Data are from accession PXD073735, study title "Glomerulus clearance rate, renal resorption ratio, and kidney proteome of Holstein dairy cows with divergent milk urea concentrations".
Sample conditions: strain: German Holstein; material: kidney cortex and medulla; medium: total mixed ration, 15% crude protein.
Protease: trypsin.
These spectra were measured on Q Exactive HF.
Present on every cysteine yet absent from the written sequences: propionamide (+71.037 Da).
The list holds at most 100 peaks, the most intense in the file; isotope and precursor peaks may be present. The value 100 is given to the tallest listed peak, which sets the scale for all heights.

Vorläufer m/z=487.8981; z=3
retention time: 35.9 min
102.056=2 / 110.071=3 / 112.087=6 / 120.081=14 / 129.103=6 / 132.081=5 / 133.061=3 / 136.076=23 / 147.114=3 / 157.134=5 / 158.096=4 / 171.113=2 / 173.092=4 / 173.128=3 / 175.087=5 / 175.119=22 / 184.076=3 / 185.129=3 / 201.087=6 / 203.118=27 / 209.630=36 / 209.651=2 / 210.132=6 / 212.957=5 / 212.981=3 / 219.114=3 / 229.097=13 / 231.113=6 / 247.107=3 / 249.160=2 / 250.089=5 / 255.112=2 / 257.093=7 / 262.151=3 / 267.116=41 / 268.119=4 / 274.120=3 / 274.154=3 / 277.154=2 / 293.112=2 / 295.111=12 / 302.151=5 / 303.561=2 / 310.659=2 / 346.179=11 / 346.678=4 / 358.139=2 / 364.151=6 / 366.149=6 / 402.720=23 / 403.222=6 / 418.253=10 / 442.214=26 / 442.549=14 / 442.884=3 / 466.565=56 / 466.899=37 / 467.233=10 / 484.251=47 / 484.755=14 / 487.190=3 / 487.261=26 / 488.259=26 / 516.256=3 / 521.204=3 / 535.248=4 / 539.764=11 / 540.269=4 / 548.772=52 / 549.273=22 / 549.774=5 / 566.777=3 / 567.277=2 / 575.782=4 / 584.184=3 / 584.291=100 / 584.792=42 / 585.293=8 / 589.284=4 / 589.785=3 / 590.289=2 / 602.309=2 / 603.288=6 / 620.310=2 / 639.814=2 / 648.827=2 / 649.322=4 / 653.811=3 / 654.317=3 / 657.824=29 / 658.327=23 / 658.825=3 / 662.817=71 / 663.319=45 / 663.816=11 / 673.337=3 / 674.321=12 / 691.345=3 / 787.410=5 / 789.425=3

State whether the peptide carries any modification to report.
Yes, the peptide is modified: oxidation on M1.

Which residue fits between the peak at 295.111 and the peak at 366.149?
The interval measures 71.038 and matches alanine (A), residue mass 71.037.

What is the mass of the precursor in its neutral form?
First m/z − 1.00728, then × 3: 1460.672 Da.

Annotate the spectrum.
  175.12 y1 +R
  418.25 y3 +SR
  209.63 y3++
  620.31 y5 +SD
  310.66 y5++
  691.35 y6 +A
  346.18 y6++
  402.72 y7++ +L
  484.25 y8++ +Y
  548.77 y9++ +E
  584.29 y10++ +A
  657.82 y11++ +F
  295.11 b2 +M[+15.9949]F
  366.15 b3 +A
  516.26 y4-NH3
  603.29 y5-NH3
  673.34 y6-H2O
  674.32 y6-NH3
  787.41 y7-NH3
  539.76 y9-H2O++
  575.78 y10-NH3++
  231.11 b2-CH4SO
  302.15 b3-CH4SO
  267.12 a2
  466.57 parent-CH4SO+++
  157.13 LA-CO internal
  173.09 AE-CO internal
  185.13 LA internal
  201.09 AE internal
  219.11 FA internal
  249.16 YL-CO internal
  277.15 YL internal
  293.11 EY internal
  364.15 AEY internal
  102.06 imm(E)
  112.09 imm(R-NH3)
  120.08 imm(F)
  136.08 imm(Y)
  210.13 y3++ isotope
  268.12 a2 isotope
  346.68 y6++ isotope
  403.22 y7++ isotope
  466.90 parent-CH4SO+++ isotope
  467.23 parent-CH4SO+++ 2nd isotope
  484.76 y8++ isotope
  540.27 y9-H2O++ isotope
  549.27 y9++ isotope
  549.77 y9++ 2nd isotope
  584.79 y10++ isotope
  585.29 y10++ 2nd isotope
  658.33 y11++ isotope
  658.83 y11++ 2nd isotope

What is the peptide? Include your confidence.
M[+15.9949]FAEYLASDSRR [99%]

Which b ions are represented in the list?
b2 and b3.

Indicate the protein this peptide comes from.
Coatomer subunit epsilon (COPE, Q28104), residues 86 to 97.

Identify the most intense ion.
What appears at m/z 584.291 is y10++, namely the last 10 residues (AEYLASDSRR), charge 2+.

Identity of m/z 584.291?
The signal at m/z 584.291 corresponds to y10++, namely the last 10 residues (AEYLASDSRR), charge 2+.